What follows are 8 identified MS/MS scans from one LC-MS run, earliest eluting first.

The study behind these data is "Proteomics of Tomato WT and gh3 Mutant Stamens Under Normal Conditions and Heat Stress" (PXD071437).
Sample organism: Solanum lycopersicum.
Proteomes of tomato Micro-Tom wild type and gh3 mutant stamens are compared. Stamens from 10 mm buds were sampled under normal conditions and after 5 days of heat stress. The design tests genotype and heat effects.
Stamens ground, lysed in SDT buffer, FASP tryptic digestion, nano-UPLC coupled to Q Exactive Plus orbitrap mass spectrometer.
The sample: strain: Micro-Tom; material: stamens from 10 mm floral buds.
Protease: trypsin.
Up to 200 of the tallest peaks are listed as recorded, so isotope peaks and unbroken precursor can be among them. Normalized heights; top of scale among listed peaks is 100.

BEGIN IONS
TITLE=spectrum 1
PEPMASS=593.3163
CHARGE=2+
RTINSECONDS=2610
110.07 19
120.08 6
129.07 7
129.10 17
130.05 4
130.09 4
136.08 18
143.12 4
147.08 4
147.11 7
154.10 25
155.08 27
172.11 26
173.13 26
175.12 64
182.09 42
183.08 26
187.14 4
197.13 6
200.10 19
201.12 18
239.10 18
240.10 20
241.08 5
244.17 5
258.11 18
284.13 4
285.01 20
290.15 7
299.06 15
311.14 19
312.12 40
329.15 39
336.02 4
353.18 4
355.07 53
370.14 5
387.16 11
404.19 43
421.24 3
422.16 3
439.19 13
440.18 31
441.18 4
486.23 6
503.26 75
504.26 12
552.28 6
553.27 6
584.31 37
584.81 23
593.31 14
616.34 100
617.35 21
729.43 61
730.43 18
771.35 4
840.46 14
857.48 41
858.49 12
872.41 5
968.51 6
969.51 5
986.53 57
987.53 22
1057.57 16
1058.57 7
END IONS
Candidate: QAEQLLVNDR
Match probability: 0.99
Runners-up: n/a
Chemical formula: C49H84N16O18
Intensity explained: 72%
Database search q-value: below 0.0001
Ion assignments: 172.11 a2, 175.12 y1, 182.09 b2-H2O, 183.08 b2-NH3, 200.10 b2, 240.10 int(EQ-H2O), 258.11 int(EQ), 290.15 y2, 311.14 b3-H2O, 312.12 b3-NH3, 329.15 b3, 387.16 y3-NH3, 404.19 y3, 439.19 b4-H2O, 440.18 b4-NH3, 441.18 b4-NH3 iso1, 486.23 y4-NH3, 503.26 y4, 504.26 y4 iso1, 552.28 b5-H2O, 553.27 b5-NH3, 584.31 parent-H2O++, 584.81 parent-H2O++ iso1, 616.34 y5, 617.35 y5 iso1, 729.43 y6, 730.43 y6 iso1, 840.46 y7-NH3, 857.48 y7, 968.51 y8-H2O, 986.53 y8, 987.53 y8 iso1, 1057.57 y9, 1058.57 y9 iso1

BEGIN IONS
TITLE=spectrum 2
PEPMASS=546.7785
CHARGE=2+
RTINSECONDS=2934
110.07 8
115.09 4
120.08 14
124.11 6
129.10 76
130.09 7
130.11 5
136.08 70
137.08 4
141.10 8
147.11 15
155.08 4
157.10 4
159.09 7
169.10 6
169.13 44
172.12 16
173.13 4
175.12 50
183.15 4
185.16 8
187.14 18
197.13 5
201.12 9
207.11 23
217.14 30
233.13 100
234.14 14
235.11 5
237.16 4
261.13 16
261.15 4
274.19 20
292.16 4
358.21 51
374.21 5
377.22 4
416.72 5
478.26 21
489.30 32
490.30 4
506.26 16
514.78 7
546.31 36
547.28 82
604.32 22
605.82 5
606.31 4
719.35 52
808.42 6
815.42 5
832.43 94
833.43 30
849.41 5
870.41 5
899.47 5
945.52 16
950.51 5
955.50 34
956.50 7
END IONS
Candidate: M(+15.99)ILDDWKR
Match probability: 0.99
Runners-up: n/a
Chemical formula: C48H77N13O14S
Intensity explained: 40%
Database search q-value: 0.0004
Ion assignments: 159.09 immonium W, 175.12 y1, 197.13 b2-CH4SO, 233.13 a2, 234.14 a2 iso1, 261.13 b2, 374.21 b3, 416.72 y6++, 489.30 y3, 490.30 y3 iso1, 514.78 parent-CH4SO++, 604.32 y4, 719.35 y5, 815.42 y6-NH3, 832.43 y6, 833.43 y6 iso1, 945.52 y7

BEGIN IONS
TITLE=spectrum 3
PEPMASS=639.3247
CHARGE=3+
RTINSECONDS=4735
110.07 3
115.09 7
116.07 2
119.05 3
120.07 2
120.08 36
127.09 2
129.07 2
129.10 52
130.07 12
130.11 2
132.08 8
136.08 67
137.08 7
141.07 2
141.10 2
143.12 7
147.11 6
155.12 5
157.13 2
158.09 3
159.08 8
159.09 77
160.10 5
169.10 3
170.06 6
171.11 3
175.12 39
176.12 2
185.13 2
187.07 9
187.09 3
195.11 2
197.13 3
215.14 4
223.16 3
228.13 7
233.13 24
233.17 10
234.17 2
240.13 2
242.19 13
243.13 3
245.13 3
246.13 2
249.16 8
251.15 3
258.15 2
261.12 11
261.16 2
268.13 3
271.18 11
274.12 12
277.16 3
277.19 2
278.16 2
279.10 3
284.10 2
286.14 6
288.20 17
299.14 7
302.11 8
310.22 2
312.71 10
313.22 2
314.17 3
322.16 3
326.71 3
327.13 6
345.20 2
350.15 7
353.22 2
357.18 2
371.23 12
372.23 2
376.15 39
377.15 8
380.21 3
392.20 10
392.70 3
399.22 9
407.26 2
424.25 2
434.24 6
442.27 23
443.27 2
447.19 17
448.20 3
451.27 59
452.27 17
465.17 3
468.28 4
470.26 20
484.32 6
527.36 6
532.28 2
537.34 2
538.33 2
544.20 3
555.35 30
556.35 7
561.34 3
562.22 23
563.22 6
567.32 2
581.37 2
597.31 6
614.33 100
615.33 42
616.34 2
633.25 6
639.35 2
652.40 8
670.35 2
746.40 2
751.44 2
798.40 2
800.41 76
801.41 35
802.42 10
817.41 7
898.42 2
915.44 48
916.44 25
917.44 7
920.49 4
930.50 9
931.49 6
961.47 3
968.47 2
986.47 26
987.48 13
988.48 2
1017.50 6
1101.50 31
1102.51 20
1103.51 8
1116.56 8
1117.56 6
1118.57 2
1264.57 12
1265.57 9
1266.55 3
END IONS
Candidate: LKELAPYDADWYYIR
Match probability: 0.99
Runners-up: n/a
Chemical formula: C92H130N20O25
Intensity explained: 76%
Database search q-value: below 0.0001
Ion assignments: 136.08 immonium Y, 137.08 immonium Y iso1, 141.10 int(AP-CO), 157.13 int(LA-CO), 158.09 y1-NH3, 159.08 int(DA-CO), 159.09 immonium W, 160.10 immonium W iso1, 169.10 int(AP), 175.12 y1, 176.12 y1 iso1, 185.13 int(LA), 187.07 int(DA), 215.14 int(EL-CO), 233.13 int(PY-CO), 240.13 int(KE-H2O), 242.19 b2, 243.13 int(EL), 249.16 int(YI-CO), 258.15 int(KE), 261.12 int(PY), 271.18 y2-NH3, 274.12 int(DW-CO), 277.16 int(YI), 279.10 int(YD), 288.20 y2, 299.14 int(YY-CO), 302.11 int(DW), 314.17 int(ELA), 322.16 int(WY-CO), 326.71 b6++, 327.13 int(YY), 350.15 int(WY), 353.22 b3-H2O, 371.23 b3, 372.23 b3 iso1, 376.15 int(PYD), 377.15 int(PYD) iso1, 392.20 y5-NH3++, 392.70 y5-NH3++ iso1, 434.24 y3-NH3, 442.27 int(KELA), 443.27 int(KELA) iso1, 447.19 int(APYD), 448.20 int(APYD) iso1, 451.27 y3, 452.27 y3 iso1, 484.32 b4, 527.36 a5, 537.34 b5-H2O, 555.35 b5, 556.35 b5 iso1, 562.22 int(PYDAD), 563.22 int(PYDAD) iso1, 597.31 y4-NH3, 614.33 y4, 615.33 y4 iso1, 616.34 y4 iso2, 652.40 b6, 800.41 y5, 801.41 y5 iso1, 802.42 y5 iso2, 915.44 y6, 916.44 y6 iso1, 917.44 y6 iso2, 930.50 b8, 986.47 y7, 1101.50 y8, 1102.51 y8 iso1, 1103.51 y8 iso2, 1116.56 b10, 1117.56 b10 iso1, 1118.57 b10 iso2, 1264.57 y9

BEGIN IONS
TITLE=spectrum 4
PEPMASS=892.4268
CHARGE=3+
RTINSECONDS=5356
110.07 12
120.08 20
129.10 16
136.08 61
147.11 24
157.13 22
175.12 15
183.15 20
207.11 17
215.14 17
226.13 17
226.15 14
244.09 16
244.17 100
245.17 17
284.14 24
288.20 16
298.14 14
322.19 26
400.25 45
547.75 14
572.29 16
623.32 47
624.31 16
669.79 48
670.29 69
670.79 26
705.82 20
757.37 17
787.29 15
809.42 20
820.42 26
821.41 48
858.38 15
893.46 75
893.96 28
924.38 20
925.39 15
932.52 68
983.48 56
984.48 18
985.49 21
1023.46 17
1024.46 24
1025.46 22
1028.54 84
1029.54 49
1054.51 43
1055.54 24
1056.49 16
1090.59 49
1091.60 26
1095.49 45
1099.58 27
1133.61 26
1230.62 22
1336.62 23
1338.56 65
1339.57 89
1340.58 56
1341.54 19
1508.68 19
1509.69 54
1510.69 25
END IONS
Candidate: SDVLHPC(+57.02)DVAEDVAIAYGYNEIPK
Match probability: 0.90
Runners-up: n/a
Chemical formula: C118H179N29O40S
Intensity explained: 38%
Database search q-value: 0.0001
Ion assignments: 110.07 immonium H, 129.10 y1-H2O, 136.08 immonium Y, 147.11 y1, 226.15 y2-H2O, 244.17 y2, 245.17 y2 iso1, 547.75 b10++, 669.79 b12++, 820.42 y7, 924.38 b8, 925.39 b8 iso1, 983.48 y8, 984.48 y8 iso1, 1023.46 b9, 1054.51 y9, 1095.49 b20++, 1338.56 b12, 1339.57 b12 iso1, 1340.58 b12 iso2, 1508.68 b14

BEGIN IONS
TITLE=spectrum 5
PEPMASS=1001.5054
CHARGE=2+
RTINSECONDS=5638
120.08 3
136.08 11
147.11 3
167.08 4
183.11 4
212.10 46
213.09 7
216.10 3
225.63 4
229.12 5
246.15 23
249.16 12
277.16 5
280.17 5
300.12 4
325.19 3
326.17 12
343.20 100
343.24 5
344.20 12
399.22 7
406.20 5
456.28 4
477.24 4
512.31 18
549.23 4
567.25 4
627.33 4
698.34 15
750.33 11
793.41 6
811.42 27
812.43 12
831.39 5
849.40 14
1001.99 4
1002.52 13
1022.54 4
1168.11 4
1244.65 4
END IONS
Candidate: YLEASADVPSDPSTLLPNI
Match probability: 0.90
Runners-up: n/a
Chemical formula: C89H140N20O32
Intensity explained: 70%
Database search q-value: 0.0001
Ion assignments: 136.08 immonium Y, 212.10 int(PN), 213.09 int(DP), 229.12 y2-NH3, 246.15 y2, 249.16 a2, 277.16 b2, 300.12 int(PSD), 325.19 y3-H2O, 326.17 y3-NH3, 343.20 y3, 344.20 y3 iso1, 399.22 int(PSTL), 406.20 b3, 456.28 y4, 477.24 b4, 512.31 int(PSTLL), 750.33 b7, 831.39 b8-H2O, 849.40 b8

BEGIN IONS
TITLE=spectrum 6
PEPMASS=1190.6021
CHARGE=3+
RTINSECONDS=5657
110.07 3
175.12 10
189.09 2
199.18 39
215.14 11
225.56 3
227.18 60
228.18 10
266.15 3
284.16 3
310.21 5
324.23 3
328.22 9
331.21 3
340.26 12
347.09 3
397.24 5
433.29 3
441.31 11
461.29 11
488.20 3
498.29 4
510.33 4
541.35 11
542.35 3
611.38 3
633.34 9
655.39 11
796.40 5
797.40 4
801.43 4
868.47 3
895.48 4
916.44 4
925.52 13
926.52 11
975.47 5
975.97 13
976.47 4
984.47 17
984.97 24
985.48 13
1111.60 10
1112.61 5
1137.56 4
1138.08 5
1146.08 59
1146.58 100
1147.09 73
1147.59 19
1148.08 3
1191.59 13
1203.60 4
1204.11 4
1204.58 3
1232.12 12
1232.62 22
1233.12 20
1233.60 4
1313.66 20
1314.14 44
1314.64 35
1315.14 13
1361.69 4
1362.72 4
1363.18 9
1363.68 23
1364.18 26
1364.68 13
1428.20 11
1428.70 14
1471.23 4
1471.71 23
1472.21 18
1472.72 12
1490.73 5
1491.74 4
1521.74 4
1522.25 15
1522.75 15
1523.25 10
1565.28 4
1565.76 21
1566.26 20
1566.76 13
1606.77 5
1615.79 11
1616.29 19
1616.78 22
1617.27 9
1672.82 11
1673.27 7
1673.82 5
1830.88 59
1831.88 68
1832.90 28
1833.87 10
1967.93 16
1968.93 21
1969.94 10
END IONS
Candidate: ILLTSTSEVYGDPLIHPQDESYWGNVNPIGVR
Match probability: 0.99
Runners-up: n/a
Chemical formula: C161H245N41O51
Intensity explained: 73%
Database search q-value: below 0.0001
Ion assignments: 110.07 immonium H, 175.12 y1, 189.09 int(TS), 199.18 a2, 215.14 int(LT), 227.18 b2, 228.18 b2 iso1, 310.21 int(LLT-H2O), 324.23 int(PLI), 328.22 int(LLT), 331.21 y3, 340.26 b3, 441.31 b4, 461.29 int(PLIH), 510.33 b5-H2O, 541.35 y5, 542.35 y5 iso1, 611.38 b6-H2O, 655.39 y6, 925.52 y9, 975.47 y17-H2O++, 975.97 y17-NH3++, 976.47 y17-NH3++ iso1, 984.47 y17++, 984.97 y17++ iso1, 985.48 y17++ iso2, 1111.60 y10, 1112.61 y10 iso1, 1137.56 y20-NH3++, 1146.08 y20++, 1146.58 b11-H2O, 1147.59 b11-H2O iso1, 1203.60 y21++, 1204.11 y21++ iso1, 1232.12 y22++, 1232.62 y22++ iso1, 1233.12 y22++ iso2, 1313.66 y23++, 1314.14 b23-H2O++, 1314.64 b23-H2O++ iso1, 1315.14 b23-H2O++ iso2, 1361.69 y12, 1363.18 y24++, 1363.68 y24++ iso1, 1364.18 y24++ iso2, 1364.68 y24++ iso3, 1471.23 y26++, 1490.73 y13, 1491.74 y13 iso1, 1521.74 y27++, 1565.28 y28++, 1606.77 y29-H2O++, 1615.79 y29++, 1616.29 y29++ iso1, 1616.78 y29++ iso2, 1617.27 y29++ iso3, 1830.88 y16, 1831.88 y16 iso1, 1832.90 y16 iso2, 1967.93 y17, 1968.93 y17 iso1, 1969.94 y17 iso2

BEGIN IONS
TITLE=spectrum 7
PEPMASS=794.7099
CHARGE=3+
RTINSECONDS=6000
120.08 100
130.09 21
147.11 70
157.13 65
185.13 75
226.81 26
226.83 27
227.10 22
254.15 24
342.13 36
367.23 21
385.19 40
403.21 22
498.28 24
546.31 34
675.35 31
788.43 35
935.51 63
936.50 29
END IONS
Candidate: ALMSLPEDGSESTEFIENWVK
Match probability: 0.90
Runners-up: n/a
Chemical formula: C105H160N24O37S
Intensity explained: 84%
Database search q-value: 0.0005
Ion assignments: 120.08 immonium F, 130.09 y1-NH3, 147.11 y1, 157.13 a2, 185.13 b2, 342.13 int(PED), 385.19 b4-H2O, 403.21 b4, 498.28 b5-H2O, 546.31 y4, 675.35 y5, 788.43 y6, 935.51 y7, 936.50 y7 iso1

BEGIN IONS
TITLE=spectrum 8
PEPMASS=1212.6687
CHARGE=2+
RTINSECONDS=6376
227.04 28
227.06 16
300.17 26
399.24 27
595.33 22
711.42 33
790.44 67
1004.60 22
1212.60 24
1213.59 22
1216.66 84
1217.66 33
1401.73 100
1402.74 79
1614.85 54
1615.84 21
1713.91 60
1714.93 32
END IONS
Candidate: LWVVNVVNVNAPDTLPIIYER
Match probability: 0.90
Runners-up: n/a
Chemical formula: C113H178N28O31
Intensity explained: 81%
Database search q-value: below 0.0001
Ion assignments: 300.17 b2, 399.24 b3, 595.33 b5-NH3, 711.42 b6, 790.44 y6, 1216.66 y10, 1217.66 y10 iso1, 1401.73 y12, 1402.74 y12 iso1, 1614.85 y14, 1615.84 y14 iso1, 1713.91 y15